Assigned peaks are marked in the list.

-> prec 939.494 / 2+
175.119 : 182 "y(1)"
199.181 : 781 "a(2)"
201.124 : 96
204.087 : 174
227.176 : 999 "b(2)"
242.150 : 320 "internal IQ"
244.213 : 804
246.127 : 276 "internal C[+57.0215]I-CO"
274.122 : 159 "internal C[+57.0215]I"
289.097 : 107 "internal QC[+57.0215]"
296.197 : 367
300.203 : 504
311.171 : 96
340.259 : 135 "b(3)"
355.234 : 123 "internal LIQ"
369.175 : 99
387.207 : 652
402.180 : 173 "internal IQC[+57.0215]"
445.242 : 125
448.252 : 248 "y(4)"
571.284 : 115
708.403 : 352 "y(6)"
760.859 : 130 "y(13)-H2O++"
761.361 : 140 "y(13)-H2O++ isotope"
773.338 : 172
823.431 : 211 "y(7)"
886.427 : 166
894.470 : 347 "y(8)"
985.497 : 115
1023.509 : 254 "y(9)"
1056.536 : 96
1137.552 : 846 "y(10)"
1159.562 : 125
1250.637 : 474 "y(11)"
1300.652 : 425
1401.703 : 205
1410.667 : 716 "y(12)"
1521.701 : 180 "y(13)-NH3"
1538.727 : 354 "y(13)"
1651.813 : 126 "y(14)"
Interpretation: ILIQC[+57.0215]INEADFITATR
P(correct): 99%
PTMs: carbamidomethylation on C5
Cleavages seen: 11 of 15
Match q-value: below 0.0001
Organism: Entamoeba histolytica
Measured neutral mass: 1876.973 Da
Further peaks fit a co-eluting peptide: LIC[+57.0215]IPTTSGTGSEVTPFAVISDHETGK, charge 3, m/z 939.80; its peaks: b(3) (387.207), y(5) (571.284), y(7) (773.338), y(8) (886.427), y(9) (985.497), y(10) (1056.536), y(12) (1300.652), y(13) (1401.703)

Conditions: The material is from Entamoeba histolytica HM-1:IMSS. Sample conditions: strain: HM-1:IMSS; material: trophozoites; genotype: empty vector (pEhEx-HA mock); treatment: DSP crosslinking; medium: BIS medium; extract: anti-HA co-immunoprecipitation eluate. Protein digestion was performed with trypsin. MS/MS acquired on Orbitrap Fusion Lumos.